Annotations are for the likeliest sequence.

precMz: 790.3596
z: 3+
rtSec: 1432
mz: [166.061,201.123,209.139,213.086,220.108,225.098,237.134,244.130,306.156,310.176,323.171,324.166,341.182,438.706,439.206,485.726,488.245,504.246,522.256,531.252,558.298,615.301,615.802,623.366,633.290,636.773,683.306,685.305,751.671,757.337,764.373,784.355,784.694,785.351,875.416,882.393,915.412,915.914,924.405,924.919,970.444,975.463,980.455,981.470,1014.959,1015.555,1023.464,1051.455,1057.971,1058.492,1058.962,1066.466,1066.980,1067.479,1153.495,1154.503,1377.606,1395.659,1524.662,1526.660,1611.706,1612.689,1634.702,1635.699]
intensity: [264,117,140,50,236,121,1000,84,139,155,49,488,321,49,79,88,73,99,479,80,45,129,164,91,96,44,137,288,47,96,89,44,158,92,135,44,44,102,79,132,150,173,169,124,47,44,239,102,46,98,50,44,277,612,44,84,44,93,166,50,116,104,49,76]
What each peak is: 310.18 (y2 +KY) | 522.26 (y4 +PD) | 980.46 (y8) | 1634.70 (y13) | 1023.46 (y18++) | 1066.98 (y19++ +S) | 757.34 (y20+++ +H) | 237.13 (b2 +VH) | 324.17 (b3 +S) | 1153.50 (b11) | 504.25 (y4-H2O) | 633.29 (y5-H2O) | 875.42 (y7-H2O) | 438.71 (y7-NH3++) | 1057.97 (y19-H2O++) | 306.16 (b3-H2O) | 636.77 (b12-H2O++) | 915.41 (b17-H2O++) | 209.14 (a2) | 784.36 (precursor-H2O+++) | 784.69 (precursor-NH3+++) | 213.09 (internal PD) | 225.10 (internal HS) | 244.13 (internal DK) | 341.18 (internal PDK) | 1067.48 (y19++ isotope) | 1635.70 (y13 isotope)
Rank 1: VHSPSGAVEEC(+57.02)HVSELEPDKY
Match confidence: highly likely
Theoretical neutral mass: 2368.0641 Da | Mass error: -3.0 ppm | Cleavages seen: 8 of 20 | Order not shown by the fragments: P4-V8, E9-C11, H12-V13, S14-E17, P18-D19, K20-Y21

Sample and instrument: Origin (species): Homo sapiens. Experimental condition: run type: fraction series; strain: Hep3B; material: cells; health: hepatocellular carcinoma; method: Q Exactive, data-dependent LC-MS/MS; fraction: fraction 19. Ions fragmented via HCD.